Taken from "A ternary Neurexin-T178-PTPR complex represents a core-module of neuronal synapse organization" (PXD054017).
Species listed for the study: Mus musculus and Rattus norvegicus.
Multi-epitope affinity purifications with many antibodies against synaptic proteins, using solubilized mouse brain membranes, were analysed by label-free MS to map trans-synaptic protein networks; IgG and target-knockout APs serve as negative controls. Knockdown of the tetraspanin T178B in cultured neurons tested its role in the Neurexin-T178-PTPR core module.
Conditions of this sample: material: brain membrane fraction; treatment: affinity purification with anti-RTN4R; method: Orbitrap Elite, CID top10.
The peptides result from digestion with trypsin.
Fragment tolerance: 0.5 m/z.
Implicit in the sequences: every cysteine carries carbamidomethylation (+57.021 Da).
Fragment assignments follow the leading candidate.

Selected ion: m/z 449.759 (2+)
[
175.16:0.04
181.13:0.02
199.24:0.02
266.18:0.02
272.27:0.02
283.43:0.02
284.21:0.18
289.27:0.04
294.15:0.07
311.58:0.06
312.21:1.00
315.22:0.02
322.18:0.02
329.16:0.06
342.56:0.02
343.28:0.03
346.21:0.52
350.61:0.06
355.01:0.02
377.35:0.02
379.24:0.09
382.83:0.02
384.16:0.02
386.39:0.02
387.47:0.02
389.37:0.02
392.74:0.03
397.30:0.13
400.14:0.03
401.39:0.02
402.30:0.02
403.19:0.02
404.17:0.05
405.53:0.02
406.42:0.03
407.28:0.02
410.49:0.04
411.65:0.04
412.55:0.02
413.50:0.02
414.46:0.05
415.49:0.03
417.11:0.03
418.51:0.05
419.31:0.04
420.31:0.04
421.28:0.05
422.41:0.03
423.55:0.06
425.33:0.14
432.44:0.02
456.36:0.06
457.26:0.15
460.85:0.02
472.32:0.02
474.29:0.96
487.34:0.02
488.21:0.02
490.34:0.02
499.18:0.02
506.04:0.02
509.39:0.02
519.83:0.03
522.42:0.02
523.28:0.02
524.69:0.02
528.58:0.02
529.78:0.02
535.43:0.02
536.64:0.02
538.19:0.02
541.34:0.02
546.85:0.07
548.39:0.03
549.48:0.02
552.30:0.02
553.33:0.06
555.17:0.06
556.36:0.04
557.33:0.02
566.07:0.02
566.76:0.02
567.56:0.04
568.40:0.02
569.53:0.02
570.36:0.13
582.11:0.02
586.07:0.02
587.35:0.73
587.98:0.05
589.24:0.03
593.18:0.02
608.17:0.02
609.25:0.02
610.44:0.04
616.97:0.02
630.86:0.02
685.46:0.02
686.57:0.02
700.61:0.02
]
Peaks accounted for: 175.16 is y1, 284.21 is a3, 289.27 is y2, 312.21 is b3, 329.16 is y3-NH3, 346.21 is y3, 379.24 is y7++, 397.30 is a4, 425.33 is b4, 457.26 is y4-NH3, 474.29 is y4, 535.43 is b5-H2O, 553.33 is b5, 570.36 is y5-NH3, 587.35 is y5, 610.44 is b6
Putative peptide: [Formyl]-IGLIQGNR
Estimated confidence: good, 90%
Molecular formula: C38H67N13O12 | Share of listed intensity explained: 65% | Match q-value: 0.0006 | Measured neutral mass: 897.503 Da | Order not fixed by the main ion series: G2-L3